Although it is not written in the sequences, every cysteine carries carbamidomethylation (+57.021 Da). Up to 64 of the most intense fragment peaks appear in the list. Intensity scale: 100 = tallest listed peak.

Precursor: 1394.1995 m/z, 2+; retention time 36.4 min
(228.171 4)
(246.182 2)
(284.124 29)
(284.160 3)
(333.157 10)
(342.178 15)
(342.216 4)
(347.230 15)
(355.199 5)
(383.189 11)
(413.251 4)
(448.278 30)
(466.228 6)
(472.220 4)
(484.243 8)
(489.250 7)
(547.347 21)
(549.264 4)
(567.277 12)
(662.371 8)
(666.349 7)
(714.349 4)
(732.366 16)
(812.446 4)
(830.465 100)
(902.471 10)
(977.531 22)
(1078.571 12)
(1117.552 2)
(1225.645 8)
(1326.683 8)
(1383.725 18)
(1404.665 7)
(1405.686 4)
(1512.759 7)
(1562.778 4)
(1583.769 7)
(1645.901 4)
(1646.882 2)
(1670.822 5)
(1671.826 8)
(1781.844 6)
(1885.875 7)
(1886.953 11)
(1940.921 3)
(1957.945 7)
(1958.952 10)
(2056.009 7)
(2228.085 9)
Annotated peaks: y2+ 246.182, y3+ 347.230, y4+ 448.278, y5+ 547.347, y6+ 662.371, y8+ 830.465, y9+ 977.531, y10+ 1078.571, y11+ 1225.645, y12+ 1326.683, y13+ 1383.725, y14+ 1512.759, y15+ 1583.769, y16+ 1670.822, y20+ 2056.009, y22+ 2228.085, b2+ 228.171, b3+ 342.216, b4+ 413.251, b7+ 732.366, b9+ 902.471, b11+ 1117.552, b14+ 1404.665, b19+ 1957.945, y8-H2O+ 812.446, y17-NH3+ 1781.844, b7-H2O+ 714.349, b19-NH3+ 1940.921, internal PAD 284.124, internal NAF 333.157, internal PADV 383.189, internal PADVT 484.243, y16+ M+1 1671.826, b19+ M+1 1958.952
Putative peptide: VKNAFGDGLSQSAEGTFTFPADVTTVK
Confidence: high
Next best: none close
Molecular formula: C124H191N31O42; Precursor error: +2.9 ppm; Cleavages seen: 20 of 26; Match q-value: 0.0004

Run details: Proteolysis was carried out with trypsin. Recorded on Q Exactive.